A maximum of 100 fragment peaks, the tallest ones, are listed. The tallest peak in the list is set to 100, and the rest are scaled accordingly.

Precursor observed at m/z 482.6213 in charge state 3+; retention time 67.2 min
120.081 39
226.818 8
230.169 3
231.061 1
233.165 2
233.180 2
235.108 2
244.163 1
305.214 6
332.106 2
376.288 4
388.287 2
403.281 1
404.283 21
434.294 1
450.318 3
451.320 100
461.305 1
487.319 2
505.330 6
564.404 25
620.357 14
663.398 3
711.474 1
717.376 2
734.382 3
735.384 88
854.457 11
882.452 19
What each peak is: y1 +K(tmtpro) (451.32); y2 +I (564.40); y3 +F (711.47); b1 +(tmtpro)-V (404.28); b2 +T (505.33); b3 +D (620.36); b4 +D (735.38); b5 +F (882.45); y1-NH3 (434.29); b2-H2O (487.32); b4-H2O (717.38); a1 (376.29); a5 (854.46); internal DD (231.06); internal TDD (332.11); Imm-F (120.08); whole tag (305.21)
Hits:
1) (tmtpro)-VTDDFIK(tmtpro)	0.99
Molecular formula: C54[13C]14H110N10[15N]4O19
Calculated monoisotopic mass: 1444.8423 Da
Mass error: -0.1 ppm
Bonds covered: 6 of 6
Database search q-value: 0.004
From protein: Ribosome-recycling factor (frr, P61302)
Location: 164-170
Precursor neutral mass: 1444.842 Da
Stretches of unproven order: none

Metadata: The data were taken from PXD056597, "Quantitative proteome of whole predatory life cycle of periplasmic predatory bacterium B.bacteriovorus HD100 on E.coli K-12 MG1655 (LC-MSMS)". The origin of the sample is Bdellovibrio bacteriovorus HD100. Recorded for this sample: strain: HD100 and K-12 MG1655; material: cell pellet; genotype: wild type; medium: Ca/HEPES buffer. Protein cleavage by trypsin. Tandem mass spectra were obtained on Orbitrap Fusion Lumos.